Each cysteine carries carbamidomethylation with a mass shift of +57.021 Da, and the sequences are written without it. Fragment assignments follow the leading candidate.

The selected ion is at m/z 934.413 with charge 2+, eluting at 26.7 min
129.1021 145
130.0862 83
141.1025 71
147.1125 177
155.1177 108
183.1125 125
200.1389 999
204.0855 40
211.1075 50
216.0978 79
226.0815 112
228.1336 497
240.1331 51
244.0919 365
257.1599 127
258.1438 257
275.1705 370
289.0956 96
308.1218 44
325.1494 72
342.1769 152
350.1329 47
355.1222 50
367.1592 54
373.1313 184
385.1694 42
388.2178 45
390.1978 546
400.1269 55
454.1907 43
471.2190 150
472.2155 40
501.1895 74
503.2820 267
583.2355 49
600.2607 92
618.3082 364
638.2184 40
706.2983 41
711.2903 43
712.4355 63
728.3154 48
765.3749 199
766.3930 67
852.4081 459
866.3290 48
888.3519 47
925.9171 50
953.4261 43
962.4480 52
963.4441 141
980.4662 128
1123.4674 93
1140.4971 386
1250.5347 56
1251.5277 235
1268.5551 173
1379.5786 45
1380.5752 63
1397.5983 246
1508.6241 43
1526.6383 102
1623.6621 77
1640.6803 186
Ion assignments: y1 +K = 147.1125, y2 +Q = 275.1705, y3 +D = 390.1978, y4 +I = 503.2820, y5 +D = 618.3082, y6 +F = 765.3749, y7 +S = 852.4081, y8 +Q = 980.4662, y9 +C = 1140.4971, y10 +Q = 1268.5551, y11 +E = 1397.5983, y12 +E = 1526.6383, y13 +N = 1640.6803, b2 +NI = 228.1336, b3 +N = 342.1769, b4 +E = 471.2190, b5 +E = 600.2607, b6 +Q = 728.3154, b7 +C = 888.3519, y1-H2O = 129.1021, y1-NH3 = 130.0862, y2-H2O = 257.1599, y2-NH3 = 258.1438, y8-H2O = 962.4480, y8-NH3 = 963.4441, y9-NH3 = 1123.4674, y10-NH3 = 1251.5277, y11-H2O = 1379.5786, y11-NH3 = 1380.5752, y12-H2O = 1508.6241, y13-NH3 = 1623.6621, b2-NH3 = 211.1075, b3-NH3 = 325.1494, b4-NH3 = 454.1907, b5-NH3 = 583.2355, b6-NH3 = 711.2903, a2 = 200.1389, int. QS = 216.0978, int. NE-H2O = 226.0815, int. NE = 244.0919, int. QC = 289.0956, int. SFD = 350.1329, int. NEEQ = 501.1895
ID: NINEEQCQSFDIDQK (secure, 99%)
Modified residues: only the fixed ones; Calculated mass: 1866.8054 Da; Explained intensity: 86%; Neutral mass: 1866.811 Da; Residues whose order the peaks leave open: N1-I2

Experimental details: The protease used was trypsin. Fragmentation | HCD.